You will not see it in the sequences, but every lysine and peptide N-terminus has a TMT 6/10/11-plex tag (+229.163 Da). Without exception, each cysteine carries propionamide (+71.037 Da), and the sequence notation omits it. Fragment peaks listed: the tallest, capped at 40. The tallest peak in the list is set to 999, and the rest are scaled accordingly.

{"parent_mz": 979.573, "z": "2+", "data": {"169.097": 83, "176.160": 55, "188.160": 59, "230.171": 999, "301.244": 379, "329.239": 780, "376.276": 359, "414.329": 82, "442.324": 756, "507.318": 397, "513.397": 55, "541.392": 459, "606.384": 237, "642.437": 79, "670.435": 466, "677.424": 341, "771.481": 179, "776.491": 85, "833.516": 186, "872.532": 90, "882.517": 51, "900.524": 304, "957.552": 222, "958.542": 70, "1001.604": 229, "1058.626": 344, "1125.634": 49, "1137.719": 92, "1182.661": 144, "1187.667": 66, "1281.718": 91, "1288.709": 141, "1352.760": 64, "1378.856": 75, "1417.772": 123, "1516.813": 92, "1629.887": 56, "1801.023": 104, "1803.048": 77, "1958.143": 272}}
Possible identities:
1) VLVETEGPAGVAVMK, 99%
PTMs: only the fixed ones
Matched intensity: 94%
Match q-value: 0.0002
Source protein: Enoyl-CoA delta isomerase 1, mitochondrial (Eci1, P42125)
Location: 34-48
Measured neutral mass: 1957.131 Da
Stretches of unproven order: P8-A9
Assignments:
| m/z | ion |
|---|---|
| 376.28 | y1 |
| 507.32 | y2 |
| 606.38 | y3 |
| 677.42 | y4 |
| 776.49 | y5 |
| 833.52 | y6 |
| 1001.60 | y8 |
| 1058.63 | y9 |
| 1187.67 | y10 |
| 1288.71 | y11 |
| 1417.77 | y12 |
| 1516.81 | y13 |
| 1629.89 | y14 |
| 329.24 | b1 |
| 442.32 | b2 |
| 541.39 | b3 |
| 670.44 | b4 |
| 771.48 | b5 |
| 900.52 | b6 |
| 957.55 | b7 |
| 1125.63 | b9 |
| 1182.66 | b10 |
| 1281.72 | b11 |
| 1352.76 | b12 |
| 882.52 | b6-H2O |
| 301.24 | a1 |
| 414.33 | a2 |
| 513.40 | a3 |
| 642.44 | a4 |
| 872.53 | a6 |
| 1958.14 | precursor |
| 169.10 | int PA |
| 230.17 | cleaved tag |

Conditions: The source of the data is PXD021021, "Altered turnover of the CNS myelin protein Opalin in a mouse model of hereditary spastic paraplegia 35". The sample derives from Mus musculus. Sample conditions: material: brain myelin; mixed conditions: wild type and FA2H knockout at 6, 13 and 17 months. The peptides come from proteins digested with trypsin. The instrument in this experiment was LTQ Orbitrap Velos. Multiply charged fragments may be listed at their singly charged m/z, since the data were charge-deconvoluted.